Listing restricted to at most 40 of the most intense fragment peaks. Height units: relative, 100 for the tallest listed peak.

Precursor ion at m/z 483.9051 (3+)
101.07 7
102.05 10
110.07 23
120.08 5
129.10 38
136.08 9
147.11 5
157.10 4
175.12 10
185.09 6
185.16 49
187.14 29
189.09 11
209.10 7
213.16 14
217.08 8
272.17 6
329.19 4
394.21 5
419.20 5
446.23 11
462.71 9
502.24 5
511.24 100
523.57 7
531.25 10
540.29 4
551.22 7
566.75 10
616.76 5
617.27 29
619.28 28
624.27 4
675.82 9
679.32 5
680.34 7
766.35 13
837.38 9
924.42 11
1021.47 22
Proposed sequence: VLSEPSASKEC[Carbamidomethyl]SR - secure
Elemental formula: C58H100N18O23S
Theoretical neutral mass: 1448.6929 Da
Mass error: +0.4 ppm
Bonds covered: 9 of 12
Source protein: N-acetyltransferase ESCO2 (Esco2, Q8CIB9)
Location: 499-511
Species: Mus musculus
Neutral mass: 1448.693 Da
Labelled peaks: imm. E = 102.05, internal PS-28 = 157.10, y1 = 175.12, internal PS = 185.09, a2 = 185.16, internal SE-28 = 189.09, b2 = 213.16, internal SE = 217.08, y7^2 = 419.20, y8^2 = 462.71, y9-18^2 = 502.24, y9^2 = 511.24, y4 = 551.22, y10-18^2 = 566.75, y11^2 = 619.28, y12^2 = 675.82, y5 = 679.32, y6 = 766.35, y7 = 837.38, y8 = 924.42, y9 = 1021.47

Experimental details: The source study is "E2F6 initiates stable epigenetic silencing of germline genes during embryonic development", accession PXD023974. Source organism: Mus musculus. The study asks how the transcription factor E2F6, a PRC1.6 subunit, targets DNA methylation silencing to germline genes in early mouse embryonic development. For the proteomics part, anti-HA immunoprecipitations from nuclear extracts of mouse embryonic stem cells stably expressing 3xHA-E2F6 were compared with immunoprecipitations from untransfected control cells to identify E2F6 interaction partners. Recorded for this sample: strain: E14TG2a embryonic stem cells; material: nuclear extract; genotype: 3xHA-E2F6 expressing; treatment: anti-HA immunoprecipitation. The mass spectrometer used for acquisition was Q Exactive Plus.